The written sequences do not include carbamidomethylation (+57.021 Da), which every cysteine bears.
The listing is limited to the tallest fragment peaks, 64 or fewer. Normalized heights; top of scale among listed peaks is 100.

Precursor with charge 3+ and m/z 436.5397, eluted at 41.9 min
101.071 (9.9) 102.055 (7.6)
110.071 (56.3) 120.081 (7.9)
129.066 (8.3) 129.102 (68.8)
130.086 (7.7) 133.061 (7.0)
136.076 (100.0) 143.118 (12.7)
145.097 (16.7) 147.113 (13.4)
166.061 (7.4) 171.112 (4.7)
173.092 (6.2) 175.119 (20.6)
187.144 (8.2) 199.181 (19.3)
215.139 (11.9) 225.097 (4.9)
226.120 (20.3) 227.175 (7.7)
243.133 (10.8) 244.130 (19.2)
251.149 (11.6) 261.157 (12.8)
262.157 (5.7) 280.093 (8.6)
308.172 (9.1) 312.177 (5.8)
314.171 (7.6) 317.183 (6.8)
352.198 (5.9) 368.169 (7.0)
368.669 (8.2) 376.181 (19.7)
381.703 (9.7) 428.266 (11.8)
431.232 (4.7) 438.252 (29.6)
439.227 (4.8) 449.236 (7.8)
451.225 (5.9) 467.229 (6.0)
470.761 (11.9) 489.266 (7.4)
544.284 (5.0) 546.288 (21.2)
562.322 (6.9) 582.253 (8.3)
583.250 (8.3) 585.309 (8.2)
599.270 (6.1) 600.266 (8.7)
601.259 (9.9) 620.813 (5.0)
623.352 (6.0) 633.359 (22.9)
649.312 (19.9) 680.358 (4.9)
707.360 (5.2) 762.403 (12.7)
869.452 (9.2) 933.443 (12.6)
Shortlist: {"TLHSCYGLDKN": "99%"}
Molecular formula: C55H86N16O19S
Theoretical neutral mass: 1306.5976 Da
Mass error: -0.2 ppm
Explained intensity: 33%
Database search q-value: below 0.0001
Neutral mass: 1306.597 Da
Annotated peaks: {"y1": 133.061, "y2": 261.157, "y3": 376.181, "y4": 489.266, "y5": 546.288, "b2": 215.139, "b3": 352.198, "b4": 439.227, "b5": 599.270, "y2-17": 244.130, "a2": 187.144, "imm. H": 110.071, "imm. Y": 136.076}

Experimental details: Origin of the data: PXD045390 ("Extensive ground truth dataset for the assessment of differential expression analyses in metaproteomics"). Cleaved with trypsin. Precursors were fragmented using HCD; instrument: Orbitrap Exploris 480.